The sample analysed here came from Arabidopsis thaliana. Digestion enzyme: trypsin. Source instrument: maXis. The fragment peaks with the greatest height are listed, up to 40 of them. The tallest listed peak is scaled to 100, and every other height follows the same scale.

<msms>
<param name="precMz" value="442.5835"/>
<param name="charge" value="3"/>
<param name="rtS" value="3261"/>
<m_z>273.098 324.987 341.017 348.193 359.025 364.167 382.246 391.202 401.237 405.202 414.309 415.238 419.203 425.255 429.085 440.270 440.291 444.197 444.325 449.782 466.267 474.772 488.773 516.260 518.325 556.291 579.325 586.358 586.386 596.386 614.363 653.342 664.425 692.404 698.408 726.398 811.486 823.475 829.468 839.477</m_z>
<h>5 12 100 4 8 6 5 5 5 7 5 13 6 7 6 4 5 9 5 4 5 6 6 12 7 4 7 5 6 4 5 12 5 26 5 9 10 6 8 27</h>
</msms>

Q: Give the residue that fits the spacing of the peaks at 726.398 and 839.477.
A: The difference is 113.079, which corresponds to leucine or isoleucine (L/I), residue mass 113.084.

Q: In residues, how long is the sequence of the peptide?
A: Its length is 11 residues.

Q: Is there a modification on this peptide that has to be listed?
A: Nope.

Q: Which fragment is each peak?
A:
419.20: b3+
516.26: b4+
726.40: b6+
839.48: b7+
488.77: b8++
391.20: a3+
811.49: a7+

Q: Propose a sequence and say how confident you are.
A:
#1 FDRPPLLHLAF [98%]

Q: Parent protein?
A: Ubiquitin-activating enzyme E1 1 (UBA1, P93028), residues 350 to 360 (shared; other genes: 5).

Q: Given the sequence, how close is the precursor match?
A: Theoretical m/z 442.5837; mass error -0.4 ppm.

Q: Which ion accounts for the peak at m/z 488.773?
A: That peak, m/z 488.773, is b8++: the first 8 residues (FDRPPLLH), charge 2+.